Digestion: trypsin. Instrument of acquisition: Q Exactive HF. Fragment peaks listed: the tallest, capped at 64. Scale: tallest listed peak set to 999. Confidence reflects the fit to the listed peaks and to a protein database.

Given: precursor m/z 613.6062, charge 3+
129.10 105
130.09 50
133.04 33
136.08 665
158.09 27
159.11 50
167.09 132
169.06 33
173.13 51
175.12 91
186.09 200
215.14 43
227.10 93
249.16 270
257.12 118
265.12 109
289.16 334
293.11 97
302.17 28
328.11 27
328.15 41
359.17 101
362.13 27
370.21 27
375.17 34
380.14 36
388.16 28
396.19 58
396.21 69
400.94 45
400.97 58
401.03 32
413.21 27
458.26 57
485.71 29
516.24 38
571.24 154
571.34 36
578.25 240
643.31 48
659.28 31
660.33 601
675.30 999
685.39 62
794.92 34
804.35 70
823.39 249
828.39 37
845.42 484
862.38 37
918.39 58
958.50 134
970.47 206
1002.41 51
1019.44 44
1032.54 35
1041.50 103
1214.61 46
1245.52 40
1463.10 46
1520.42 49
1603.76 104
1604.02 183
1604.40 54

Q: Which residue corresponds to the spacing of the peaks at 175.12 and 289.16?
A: The gap is 114.04, which matches asparagine (N), residue mass 114.04.

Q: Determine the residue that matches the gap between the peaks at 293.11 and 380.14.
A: That is a gap of 87.03, so it matches serine (S) (residue mass 87.03).

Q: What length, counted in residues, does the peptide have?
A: The peptide is 16 residues long.

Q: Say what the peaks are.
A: 175.12 y1 +R | 289.16 y2 +N | 578.25 y5 +SSD | 675.30 y6 +P | 804.35 y7 +E | 918.39 y8 +N | 1019.44 y9 +T | 1245.52 y11 +PE | 293.11 b2 +YE | 380.14 b3 +S | 158.09 y1-NH3 | 1002.41 y9-NH3 | 362.13 b3-H2O | 265.12 a2 | 302.17 SLT internal | 328.15 TPE internal | 571.24 PETNE internal | 136.08 immonium Y

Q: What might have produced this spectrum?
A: YESLTPETNEPSSDNR
How sure: confident, 99%

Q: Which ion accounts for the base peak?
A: m/z 675.30 is assigned as y6, that is, the last 6 residues (PSSDNR), charge 1+.

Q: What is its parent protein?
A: Secretory carrier-associated membrane protein (A0A3Q0KL87), residues 22 to 37.

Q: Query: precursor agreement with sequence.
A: Using the theoretical m/z of 613.6061, one obtains an error of +0.1 ppm.

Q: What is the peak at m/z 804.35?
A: mz=804.35; ion=y7; description=the last 7 residues (EPSSDNR), charge 1+